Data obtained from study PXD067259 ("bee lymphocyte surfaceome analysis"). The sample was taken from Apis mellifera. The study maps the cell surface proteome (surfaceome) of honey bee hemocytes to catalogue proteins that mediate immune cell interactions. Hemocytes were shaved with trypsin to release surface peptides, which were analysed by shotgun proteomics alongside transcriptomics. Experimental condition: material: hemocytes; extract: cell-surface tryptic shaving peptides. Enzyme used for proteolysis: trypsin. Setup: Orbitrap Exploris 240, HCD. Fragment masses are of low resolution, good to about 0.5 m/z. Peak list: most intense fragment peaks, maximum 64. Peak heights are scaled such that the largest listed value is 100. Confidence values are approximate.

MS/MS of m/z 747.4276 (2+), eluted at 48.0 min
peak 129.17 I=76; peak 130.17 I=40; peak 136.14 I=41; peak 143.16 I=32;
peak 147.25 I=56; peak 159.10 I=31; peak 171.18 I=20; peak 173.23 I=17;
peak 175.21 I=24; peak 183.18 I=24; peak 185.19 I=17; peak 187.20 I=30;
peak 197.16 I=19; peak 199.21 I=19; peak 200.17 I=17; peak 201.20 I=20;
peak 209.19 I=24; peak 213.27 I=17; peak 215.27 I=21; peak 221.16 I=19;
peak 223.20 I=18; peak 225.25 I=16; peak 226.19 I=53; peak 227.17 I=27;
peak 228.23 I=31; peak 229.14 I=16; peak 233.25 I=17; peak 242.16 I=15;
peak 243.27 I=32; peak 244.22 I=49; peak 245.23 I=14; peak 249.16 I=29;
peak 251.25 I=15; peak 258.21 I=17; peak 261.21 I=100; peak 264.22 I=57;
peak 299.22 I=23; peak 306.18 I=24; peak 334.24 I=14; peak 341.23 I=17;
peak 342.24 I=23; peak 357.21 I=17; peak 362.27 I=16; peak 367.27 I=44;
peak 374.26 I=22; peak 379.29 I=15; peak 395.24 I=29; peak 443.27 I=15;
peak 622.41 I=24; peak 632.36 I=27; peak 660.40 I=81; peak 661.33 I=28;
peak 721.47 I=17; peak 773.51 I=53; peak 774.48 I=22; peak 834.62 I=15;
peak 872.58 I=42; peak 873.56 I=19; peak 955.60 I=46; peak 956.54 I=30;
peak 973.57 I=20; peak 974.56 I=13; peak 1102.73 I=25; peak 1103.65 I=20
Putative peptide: [Gln->pyro-Glu]-QIGIQHIVTFINK
Match probability: 99%
Theoretical neutral mass: 1492.8402 Da
Intensity explained: 52%
Cleavages seen: 9 of 12
Protein: Elongation factor Tu (408328, A0A7M7R6B3)
Residues: 175-187
Taxon: Apis mellifera
Peak assignments: 147.25 y1, 261.21 y2, 374.26 y3, 622.41 y5, 721.47 y6, 834.62 y7, 225.25 b2, 395.24 b4, 660.40 b6, 773.51 b7, 872.58 b8, 973.57 b9, 129.17 y1-18, 243.27 y2-18, 244.22 y2-17, 264.22 b3-18, 955.60 b9-18, 1102.73 b10-18, 197.16 a2, 367.27 a4, 661.33 b6 13C, 774.48 b7 13C, 873.56 b8 13C, 956.54 b9-18 13C, 974.56 b9 13C